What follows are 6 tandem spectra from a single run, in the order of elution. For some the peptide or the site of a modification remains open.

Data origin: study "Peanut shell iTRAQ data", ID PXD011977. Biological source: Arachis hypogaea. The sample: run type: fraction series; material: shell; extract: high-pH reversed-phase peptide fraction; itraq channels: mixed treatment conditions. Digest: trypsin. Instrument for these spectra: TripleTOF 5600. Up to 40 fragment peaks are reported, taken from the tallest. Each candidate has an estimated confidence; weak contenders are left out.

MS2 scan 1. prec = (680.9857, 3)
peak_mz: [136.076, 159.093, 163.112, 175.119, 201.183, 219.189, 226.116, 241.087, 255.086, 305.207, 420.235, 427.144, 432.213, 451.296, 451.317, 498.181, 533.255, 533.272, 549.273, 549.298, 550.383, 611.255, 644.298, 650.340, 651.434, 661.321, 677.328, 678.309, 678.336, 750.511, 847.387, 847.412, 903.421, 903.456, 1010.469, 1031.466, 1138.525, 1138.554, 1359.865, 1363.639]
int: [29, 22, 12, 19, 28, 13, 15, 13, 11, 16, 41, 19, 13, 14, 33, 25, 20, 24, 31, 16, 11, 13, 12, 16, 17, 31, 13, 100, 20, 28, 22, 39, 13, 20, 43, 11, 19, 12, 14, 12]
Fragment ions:
175.119	y1 +R
432.213	y4 +AGE
533.272	y5 +T
661.321	y6 +Q
847.412	y7 +W
1010.469	y8 +Y
1138.525	y9 +Q
1363.639	y11 +PQ
420.235	b1 +(itraq8)-D
549.273	b2 +E
678.336	b3 +E
903.421	b5 +PQ
644.298	y6-17
650.340	a3
136.076	Imm-Y
159.093	Imm-W
Assignment: (itraq8)-DEEPQQYWQTAGER
P(correct): 99%

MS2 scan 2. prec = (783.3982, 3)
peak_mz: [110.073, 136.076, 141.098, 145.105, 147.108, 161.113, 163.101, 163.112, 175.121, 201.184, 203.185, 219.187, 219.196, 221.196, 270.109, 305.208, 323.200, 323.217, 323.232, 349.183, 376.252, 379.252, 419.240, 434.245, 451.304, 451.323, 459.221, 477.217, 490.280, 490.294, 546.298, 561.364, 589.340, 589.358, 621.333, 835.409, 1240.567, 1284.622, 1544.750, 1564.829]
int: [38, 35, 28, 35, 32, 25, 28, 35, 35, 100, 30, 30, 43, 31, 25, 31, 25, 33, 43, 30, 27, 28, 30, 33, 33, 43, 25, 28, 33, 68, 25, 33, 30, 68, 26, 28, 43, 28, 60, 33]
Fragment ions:
175.121	y1 +R
621.333	y5
490.294	b2 +(itraq8)-GQ
589.358	b3 +V
561.364	a3
Assignment: (itraq8)-GQVPPPGAGGFSAADGGPTTFR
P(correct): 60%

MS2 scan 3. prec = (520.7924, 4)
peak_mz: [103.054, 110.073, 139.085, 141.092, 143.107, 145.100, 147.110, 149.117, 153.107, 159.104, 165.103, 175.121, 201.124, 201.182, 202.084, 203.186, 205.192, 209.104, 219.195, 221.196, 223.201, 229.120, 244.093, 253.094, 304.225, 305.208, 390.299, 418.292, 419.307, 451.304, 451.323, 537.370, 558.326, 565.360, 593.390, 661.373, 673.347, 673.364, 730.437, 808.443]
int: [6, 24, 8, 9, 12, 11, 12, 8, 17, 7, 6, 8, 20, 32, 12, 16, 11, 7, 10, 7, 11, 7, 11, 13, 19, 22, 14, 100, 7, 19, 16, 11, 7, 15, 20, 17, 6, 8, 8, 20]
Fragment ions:
451.323	y1 +K(itraq8)
593.390	y3 +AA
730.437	y4 +H
418.292	b1 +(itraq8)-L
565.360	b2 +F
808.443	b4 +QD
390.299	a1
537.370	a2
110.073	Imm-H
305.208	intact tag
Assignment: (itraq8)-LFQDISNLDHAAK(itraq8)
P(correct): 99%

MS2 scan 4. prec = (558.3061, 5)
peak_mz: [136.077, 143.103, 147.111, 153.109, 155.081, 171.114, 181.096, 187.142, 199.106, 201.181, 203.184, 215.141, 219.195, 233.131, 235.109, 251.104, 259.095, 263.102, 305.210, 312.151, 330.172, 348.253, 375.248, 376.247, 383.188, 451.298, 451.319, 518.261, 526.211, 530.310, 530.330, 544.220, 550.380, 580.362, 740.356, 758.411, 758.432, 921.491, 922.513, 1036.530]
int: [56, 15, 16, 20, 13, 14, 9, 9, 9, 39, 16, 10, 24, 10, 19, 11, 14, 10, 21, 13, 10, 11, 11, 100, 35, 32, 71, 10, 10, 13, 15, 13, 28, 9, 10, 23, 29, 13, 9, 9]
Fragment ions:
451.319	y1 +K(itraq8)
550.380	y2 +V
376.247	b1 +(itraq8)-A
530.330	b3 +PG
758.432	b5 +LD
921.491	b6 +Y
348.253	a1
383.188	int. PGLD
544.220	int. PTETD
136.077	Imm-Y
305.210	intact tag
Assignment: (itraq8)-APGLDYIPTETDLTIDFAVK(itraq8)
P(correct): 90%

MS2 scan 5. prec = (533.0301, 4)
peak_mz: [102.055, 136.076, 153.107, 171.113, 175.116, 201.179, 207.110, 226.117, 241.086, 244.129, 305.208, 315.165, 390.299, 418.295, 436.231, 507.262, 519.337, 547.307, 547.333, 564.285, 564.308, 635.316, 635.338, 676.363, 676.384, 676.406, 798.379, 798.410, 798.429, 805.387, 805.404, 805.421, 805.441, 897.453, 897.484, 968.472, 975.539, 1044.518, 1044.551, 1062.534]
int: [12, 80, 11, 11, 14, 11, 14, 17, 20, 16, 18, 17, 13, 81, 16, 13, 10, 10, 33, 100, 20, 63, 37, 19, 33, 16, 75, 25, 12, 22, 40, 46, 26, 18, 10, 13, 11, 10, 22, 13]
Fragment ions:
175.116	y1 +R
436.231	y3 +NF
507.262	y4 +A
564.285	y5 +G
635.316	y6 +A
798.379	y7 +Y
897.453	y8 +V
968.472	y9 +A
418.295	b1 +(itraq8)-I
547.333	b2 +E
676.384	b3 +E
805.421	b4 +E
975.539	b6 +LG
1044.551	b7-18
390.299	a1
519.337	a2
171.113	int. LG
226.117	int. GSV-18
244.129	int. GSV
315.165	int. GSVA
102.055	Imm-E
136.076	Imm-Y
Assignment: (itraq8)-IEEELGSVAVYAGANFR
P(correct): 99%

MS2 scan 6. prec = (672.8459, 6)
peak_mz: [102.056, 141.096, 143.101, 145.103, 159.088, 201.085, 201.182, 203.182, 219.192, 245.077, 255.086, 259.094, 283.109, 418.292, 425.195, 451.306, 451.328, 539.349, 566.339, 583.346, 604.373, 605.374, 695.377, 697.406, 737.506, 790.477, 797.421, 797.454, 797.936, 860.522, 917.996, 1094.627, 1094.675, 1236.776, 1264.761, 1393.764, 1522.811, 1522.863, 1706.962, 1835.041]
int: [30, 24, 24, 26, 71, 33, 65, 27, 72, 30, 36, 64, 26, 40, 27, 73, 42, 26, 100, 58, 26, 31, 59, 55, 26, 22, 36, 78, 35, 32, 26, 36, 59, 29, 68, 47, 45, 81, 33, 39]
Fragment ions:
451.306	y1 +K(itraq8)
566.339	y2 +D
695.377	y3 +E
737.506	b1 +(itraq8)-K(itraq8)
1094.675	b4 +IED
583.346	b5^2 +A
1264.761	b6 +V
697.406	b7^2 +E
1522.863	b8 +E
797.454	b9^2 +A
1706.962	b10 +I
1835.041	b11 +Q
917.996	b11^2
1522.811	b22-17^2
159.088	Imm-W
Assignment: (itraq8)-K(itraq8)IEDAVEEAIQWLEGNQLAEADEFEDK(itraq8)
P(correct): 90%